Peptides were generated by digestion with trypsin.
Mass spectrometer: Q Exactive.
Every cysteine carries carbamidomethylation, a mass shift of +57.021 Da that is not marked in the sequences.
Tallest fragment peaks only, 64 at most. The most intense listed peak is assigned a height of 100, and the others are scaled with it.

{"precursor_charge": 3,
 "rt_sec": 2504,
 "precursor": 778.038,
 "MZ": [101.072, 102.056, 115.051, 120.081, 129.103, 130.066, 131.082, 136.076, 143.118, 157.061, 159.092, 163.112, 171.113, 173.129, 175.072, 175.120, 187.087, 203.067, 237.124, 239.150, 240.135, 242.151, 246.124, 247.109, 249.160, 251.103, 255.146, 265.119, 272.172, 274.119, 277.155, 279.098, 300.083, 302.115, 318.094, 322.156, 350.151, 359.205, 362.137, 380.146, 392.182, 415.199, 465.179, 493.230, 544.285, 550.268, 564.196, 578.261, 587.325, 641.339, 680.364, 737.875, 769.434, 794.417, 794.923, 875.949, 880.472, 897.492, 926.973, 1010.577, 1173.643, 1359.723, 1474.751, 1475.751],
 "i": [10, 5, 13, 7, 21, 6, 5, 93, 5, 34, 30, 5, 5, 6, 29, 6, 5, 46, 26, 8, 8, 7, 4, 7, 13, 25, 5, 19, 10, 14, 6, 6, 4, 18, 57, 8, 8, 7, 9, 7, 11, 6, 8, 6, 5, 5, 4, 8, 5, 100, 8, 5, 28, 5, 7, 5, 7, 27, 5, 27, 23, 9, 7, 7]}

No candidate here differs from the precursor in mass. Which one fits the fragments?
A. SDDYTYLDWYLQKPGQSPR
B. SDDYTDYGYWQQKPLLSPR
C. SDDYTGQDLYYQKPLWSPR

A; SDDYTYLDWYLQKPGQSPR. Matching the b and y ions to the spectrum gives 18 for A, 6 for B and 6 for C.

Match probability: 99%
Assigned peaks: 101.072 -> imm(Q), 136.076 -> imm(Y), 159.092 -> imm(W), 175.072 -> a2, 175.120 -> y1, 203.067 -> b2, 237.124 -> int. YT-28, 242.151 -> int. LQ, 247.109 -> int. YT-18, 249.160 -> int. YL-28, 251.103 -> int. DY-28, 255.146 -> y2-17, 265.119 -> int. YT, 272.172 -> y2, 274.119 -> int. DW-28, 277.155 -> int. YL, 279.098 -> int. DY, 300.083 -> b3-18, 302.115 -> int. DW, 318.094 -> b3, 322.156 -> int. WY-28, 350.151 -> int. WY, 359.205 -> y3, 362.137 -> int. DYT-18, 380.146 -> int. DYT, 392.182 -> int. YLD, 415.199 -> int. LDW, 465.179 -> int. DWY, 493.230 -> int. TYLD, 544.285 -> y5, 564.196 -> b5-18, 578.261 -> int. YLDW, 587.325 -> y10^2, 641.339 -> y6, 680.364 -> y11^2, 737.875 -> y12^2, 769.434 -> y7, 794.417 -> y13^2, 794.923 -> y13^2 M+1, 875.949 -> y14^2, 880.472 -> y8-17, 897.492 -> y8, 1010.577 -> y9, 1173.643 -> y10, 1359.723 -> y11, 1474.751 -> y12, 1475.751 -> y12 M+1